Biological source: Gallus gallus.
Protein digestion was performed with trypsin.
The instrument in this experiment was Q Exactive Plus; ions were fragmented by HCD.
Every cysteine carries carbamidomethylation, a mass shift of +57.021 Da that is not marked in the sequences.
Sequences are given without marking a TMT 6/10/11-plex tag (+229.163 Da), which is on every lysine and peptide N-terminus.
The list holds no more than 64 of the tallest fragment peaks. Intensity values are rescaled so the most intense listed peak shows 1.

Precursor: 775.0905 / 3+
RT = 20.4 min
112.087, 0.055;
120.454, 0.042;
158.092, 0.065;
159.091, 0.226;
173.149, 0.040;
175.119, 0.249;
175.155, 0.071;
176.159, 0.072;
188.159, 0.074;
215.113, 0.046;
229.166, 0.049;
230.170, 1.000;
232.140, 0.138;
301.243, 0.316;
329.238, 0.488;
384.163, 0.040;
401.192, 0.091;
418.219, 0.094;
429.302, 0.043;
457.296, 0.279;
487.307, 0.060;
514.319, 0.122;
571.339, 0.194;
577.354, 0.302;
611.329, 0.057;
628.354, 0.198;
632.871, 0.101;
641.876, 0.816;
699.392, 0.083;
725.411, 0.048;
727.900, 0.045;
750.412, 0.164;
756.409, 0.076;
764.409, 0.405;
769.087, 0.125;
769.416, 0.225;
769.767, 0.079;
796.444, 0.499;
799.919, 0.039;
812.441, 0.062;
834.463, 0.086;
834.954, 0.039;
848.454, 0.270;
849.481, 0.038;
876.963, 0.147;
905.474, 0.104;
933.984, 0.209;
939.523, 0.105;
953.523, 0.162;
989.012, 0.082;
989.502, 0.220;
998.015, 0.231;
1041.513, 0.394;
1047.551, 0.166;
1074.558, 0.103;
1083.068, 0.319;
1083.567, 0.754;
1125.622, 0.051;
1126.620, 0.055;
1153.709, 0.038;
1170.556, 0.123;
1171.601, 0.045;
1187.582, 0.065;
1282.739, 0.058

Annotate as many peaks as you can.
175.119 -> y1; 232.140 -> y2; 418.219 -> y3; 628.354 -> y5; 699.392 -> y6; 796.444 -> y7; 1153.709 -> y8; 577.354 -> y8^2; 1282.739 -> y9; 641.876 -> y9^2; 727.900 -> y11^2; 756.409 -> y12^2; 799.919 -> y13^2; 876.963 -> y15^2; 905.474 -> y16^2; 933.984 -> y17^2; 998.015 -> y18^2; 329.238 -> b1; 457.296 -> b2; 514.319 -> b3; 571.339 -> b4; 725.411 -> b6; 812.441 -> b7; 1041.513 -> b10; 1170.556 -> b11; 764.409 -> b12^2; 848.454 -> b14^2; 953.523 -> b16^2; 158.092 -> y1-NH3; 215.113 -> y2-NH3; 401.192 -> y3-NH3; 611.329 -> y5-NH3; 632.871 -> y9-H2O^2; 989.012 -> y18-H2O^2; 989.502 -> y18-NH3^2; 301.243 -> a1; 429.302 -> a2; 769.087 -> parent-H2O^3; 769.416 -> parent-NH3^3; 487.307 -> internal EK; 112.087 -> Imm-R-NH3; 159.091 -> Imm-W; 230.170 -> tag ion

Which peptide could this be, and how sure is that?
#1 VQGGPGSGGDEKPAPLWGR - near certain

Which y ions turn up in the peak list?
y1, y2, y3, y5, y6, y7, y8, y9, y11, y12, y13, y15, y16, y17 and y18.

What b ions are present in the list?
b1, b2, b3, b4, b6, b7, b10, b11, b12, b14 and b16.

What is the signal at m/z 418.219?
The m/z 418.219 peak is y3, meaning the last 3 residues (WGR), charge 1+.